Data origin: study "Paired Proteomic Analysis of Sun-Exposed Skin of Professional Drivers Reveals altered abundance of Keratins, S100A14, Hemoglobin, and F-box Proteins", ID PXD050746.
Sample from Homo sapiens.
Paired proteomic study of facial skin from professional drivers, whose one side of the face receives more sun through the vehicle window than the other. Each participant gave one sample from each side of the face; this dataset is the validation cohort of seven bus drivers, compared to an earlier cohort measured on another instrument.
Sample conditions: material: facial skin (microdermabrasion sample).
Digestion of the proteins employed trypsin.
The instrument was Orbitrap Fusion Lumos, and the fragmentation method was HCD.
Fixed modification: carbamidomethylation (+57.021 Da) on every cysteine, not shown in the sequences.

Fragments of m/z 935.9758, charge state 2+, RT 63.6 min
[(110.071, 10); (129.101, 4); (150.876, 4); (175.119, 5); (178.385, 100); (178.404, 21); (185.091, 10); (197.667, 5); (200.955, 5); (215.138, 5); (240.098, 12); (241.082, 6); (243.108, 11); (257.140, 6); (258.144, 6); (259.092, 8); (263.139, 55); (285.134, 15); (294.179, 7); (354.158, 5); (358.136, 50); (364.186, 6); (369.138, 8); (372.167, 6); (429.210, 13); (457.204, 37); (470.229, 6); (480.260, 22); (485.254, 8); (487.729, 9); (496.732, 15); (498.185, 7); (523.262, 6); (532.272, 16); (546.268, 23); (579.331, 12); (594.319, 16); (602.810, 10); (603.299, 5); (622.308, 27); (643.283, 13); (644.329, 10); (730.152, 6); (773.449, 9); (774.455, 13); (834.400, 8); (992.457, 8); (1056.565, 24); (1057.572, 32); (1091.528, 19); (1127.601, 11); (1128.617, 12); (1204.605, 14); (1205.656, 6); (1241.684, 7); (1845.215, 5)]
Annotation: y2 = 263.139; y3 = 364.186; b2 = 285.134; b3 = 372.167; b4 = 485.254; b5 = 622.308; b9 = 992.457; b9²⁺ = 496.732; b10 = 1091.528; b10²⁺ = 546.268; b11 = 1204.605; b11²⁺ = 602.810; b3-H2O = 354.158; b9-H2O²⁺ = 487.729; b12-H2O²⁺ = 644.329; a2 = 257.140; a5 = 594.319; int(TGV) = 258.144; H immonium = 110.071
Proposed sequence: HFSIHPDTGVITTTTPF
ID confidence: 90%
Formula: C86H127N21O26
Cleavages seen: 9 of 16
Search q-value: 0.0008
Source protein: Desmocollin-1 (DSC1, Q08554)
Position in protein: 293-309
Specificity: one end was not made by the enzyme
Order not fixed by the main ion series: H1-F2, P6-G9, P16-F17